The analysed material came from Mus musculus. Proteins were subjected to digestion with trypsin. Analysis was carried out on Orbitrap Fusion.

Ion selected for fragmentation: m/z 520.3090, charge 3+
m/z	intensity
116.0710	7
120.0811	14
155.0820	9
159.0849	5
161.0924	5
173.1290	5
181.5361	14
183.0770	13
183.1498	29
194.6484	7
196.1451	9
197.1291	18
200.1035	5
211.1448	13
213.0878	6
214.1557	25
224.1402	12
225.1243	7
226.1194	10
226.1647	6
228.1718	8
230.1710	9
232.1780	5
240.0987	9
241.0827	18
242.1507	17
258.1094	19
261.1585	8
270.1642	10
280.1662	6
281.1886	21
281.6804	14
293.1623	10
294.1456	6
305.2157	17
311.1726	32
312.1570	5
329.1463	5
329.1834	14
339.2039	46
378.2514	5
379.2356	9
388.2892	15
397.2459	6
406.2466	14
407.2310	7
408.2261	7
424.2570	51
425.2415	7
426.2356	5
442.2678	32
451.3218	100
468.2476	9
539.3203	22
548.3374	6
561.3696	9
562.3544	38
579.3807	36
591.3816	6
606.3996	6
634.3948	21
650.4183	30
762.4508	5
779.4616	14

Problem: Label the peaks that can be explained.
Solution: y1 +K(tmtpro) at 451.3218, y1 2+ at 226.1647, y2 +Q at 579.3807, y3 +A at 650.4183, y4 +E at 779.4616, b2 +QL at 242.1507, b3 +S at 329.1834, b4 +L at 442.2678, b5 +P at 539.3203, y2-H2O at 561.3696, y2-NH3 at 562.3544, y2-NH3 2+ at 281.6804, b2-H2O at 224.1402, b2-NH3 at 225.1243, b3-H2O at 311.1726, b3-NH3 at 312.1570, b4-H2O at 424.2570, b4-NH3 at 425.2415, b6-H2O at 634.3948, b7-H2O at 762.4508, a2 at 214.1557, internal LP-CO at 183.1498, internal AQ at 200.1035, internal LP at 211.1448, internal QE-H2O at 240.0987, internal QE at 258.1094, internal QEA at 329.1463, internal PLQ at 339.2039, internal PLQE at 468.2476, cleaved tag at 305.2157

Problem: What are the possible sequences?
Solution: QLSLPLQEAQK(tmtpro) [0.99]

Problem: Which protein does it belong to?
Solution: AP-2 complex subunit alpha-1 (Ap2a1, P17426), residues 881 to 891.

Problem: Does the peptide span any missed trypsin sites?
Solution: No missed cleavages.

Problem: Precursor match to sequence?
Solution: The calculated value is m/z 520.3090, and the resulting error is 0.0 ppm.